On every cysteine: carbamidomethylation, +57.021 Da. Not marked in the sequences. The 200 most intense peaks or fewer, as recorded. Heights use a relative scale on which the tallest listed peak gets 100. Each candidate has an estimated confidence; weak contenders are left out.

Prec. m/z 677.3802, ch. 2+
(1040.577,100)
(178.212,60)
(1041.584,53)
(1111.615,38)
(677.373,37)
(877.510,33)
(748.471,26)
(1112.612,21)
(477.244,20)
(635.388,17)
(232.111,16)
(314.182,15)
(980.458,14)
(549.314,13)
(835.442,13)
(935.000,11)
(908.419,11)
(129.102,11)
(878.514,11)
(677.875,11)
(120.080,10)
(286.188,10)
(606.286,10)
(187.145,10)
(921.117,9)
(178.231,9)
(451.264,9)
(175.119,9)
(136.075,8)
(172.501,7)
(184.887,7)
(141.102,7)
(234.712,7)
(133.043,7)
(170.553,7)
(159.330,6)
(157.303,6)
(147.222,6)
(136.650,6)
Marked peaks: y1 = 175.119; y3 = 451.264; y5 = 635.388; y6 = 748.471; y7 = 877.510; y8 = 1040.577; y9 = 1111.615; b2 = 314.182; b3 = 477.244; b4 = 606.286; a2 = 286.188; imm(Y) = 136.075; y7 13C = 878.514; y8 13C = 1041.584; y9 13C = 1112.612
Plausible peptides:
  K[GG]AYELALYLR, confident, 99%
Modified residues: a diglycine remnant of ubiquitin on K1
Calculated mass: 1352.7452 Da
Backbone bonds with an ion: 7 of 9
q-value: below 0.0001
Protein: Isoform IIb of Profilin-2 (PFN2, P35080-2)
Location: 127-136
Organism: Homo sapiens
Precursor neutral mass: 1352.746 Da
Order taken from the database: A6-L7, Y8-L9

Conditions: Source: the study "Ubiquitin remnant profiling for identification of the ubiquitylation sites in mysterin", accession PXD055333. Sample species: Homo sapiens. Cleaved with trypsin. Setup: Orbitrap Fusion Lumos, HCD.